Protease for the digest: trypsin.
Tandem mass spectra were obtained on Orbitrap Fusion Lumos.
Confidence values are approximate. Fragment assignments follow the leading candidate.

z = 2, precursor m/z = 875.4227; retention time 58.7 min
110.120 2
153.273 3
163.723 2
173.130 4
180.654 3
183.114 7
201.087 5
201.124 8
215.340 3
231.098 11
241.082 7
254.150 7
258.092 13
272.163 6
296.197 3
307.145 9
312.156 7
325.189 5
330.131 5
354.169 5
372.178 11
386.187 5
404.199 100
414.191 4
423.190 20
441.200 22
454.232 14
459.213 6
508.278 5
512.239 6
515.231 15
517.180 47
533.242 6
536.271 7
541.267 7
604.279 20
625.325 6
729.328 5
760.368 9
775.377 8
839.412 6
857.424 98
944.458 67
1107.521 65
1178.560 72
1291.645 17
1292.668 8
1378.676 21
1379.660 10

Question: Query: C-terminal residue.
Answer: K, that is, lysine.

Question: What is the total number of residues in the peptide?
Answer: The peptide has 16 residues.

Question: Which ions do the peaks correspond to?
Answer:
307.15: y2+
404.20: y3+
533.24: y4+
604.28: y5+
760.37: y7+
857.42: y8+
944.46: y9+
1107.52: y10+
1178.56: y11+
1291.65: y12+
1378.68: y13+
372.18: b3+
459.21: b4+
386.19: y3-H2O+
515.23: y4-H2O+
839.41: y8-H2O+
241.08: b2-H2O+
354.17: b3-H2O+
441.20: b4-H2O+
625.33: b6-H2O+
231.10: a2+
173.13: int LS-CO
183.11: int LS-H2O
201.09: int AE
201.12: int LS
254.15: int PGV
258.09: int PC[+57.0215]
272.16: int SLA
325.19: int PGVA
454.23: int PGVAE

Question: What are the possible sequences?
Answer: EELSLAYSPGVAEPC[+57.0215]K (99%)

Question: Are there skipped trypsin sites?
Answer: The peptide contains none.

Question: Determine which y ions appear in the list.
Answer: y2, y3, y4, y5, y7, y8, y9, y10, y11, y12 and y13.

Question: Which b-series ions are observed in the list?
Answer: b3 and b4.